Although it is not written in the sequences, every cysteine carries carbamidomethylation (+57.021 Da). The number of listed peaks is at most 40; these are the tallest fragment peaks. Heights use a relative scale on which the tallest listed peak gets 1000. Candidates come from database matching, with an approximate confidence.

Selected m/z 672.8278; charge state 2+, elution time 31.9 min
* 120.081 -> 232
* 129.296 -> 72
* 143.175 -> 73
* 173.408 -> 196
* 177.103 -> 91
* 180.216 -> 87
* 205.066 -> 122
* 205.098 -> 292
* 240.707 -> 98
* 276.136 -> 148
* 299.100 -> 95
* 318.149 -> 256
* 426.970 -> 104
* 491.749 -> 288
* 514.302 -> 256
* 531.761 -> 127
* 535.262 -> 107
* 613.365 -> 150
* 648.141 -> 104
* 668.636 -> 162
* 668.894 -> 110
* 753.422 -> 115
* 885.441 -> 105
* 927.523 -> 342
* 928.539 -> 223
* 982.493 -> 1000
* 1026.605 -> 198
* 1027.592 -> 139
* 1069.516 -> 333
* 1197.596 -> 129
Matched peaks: 885.441 -> y7, 982.493 -> y8, 491.749 -> y8++, 1069.516 -> y9, 535.262 -> y9++, 1197.596 -> y11, 205.098 -> b2, 276.136 -> b3, 177.103 -> a2, 120.081 -> immonium F
Assignment: FGASPEEAFYVK, 85%
PTMs: none
Chemical formula: C64H89N13O19
Backbone bonds with an ion: 5 of 11
Source protein: Phage tail sheath protein (FEAC_28460, A0A0D8FR14)
Residues: 467-478
Observed mass: 1343.641 Da

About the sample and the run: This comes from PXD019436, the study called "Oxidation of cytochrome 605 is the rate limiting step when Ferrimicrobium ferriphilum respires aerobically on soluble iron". This one is from Ferrimicrobium acidiphilum DSM 19497. Sample conditions: strain: DSM 19497; material: cells. Digestion of the proteins employed trypsin. Recorded with HCD fragmentation (instrument: Orbitrap Fusion).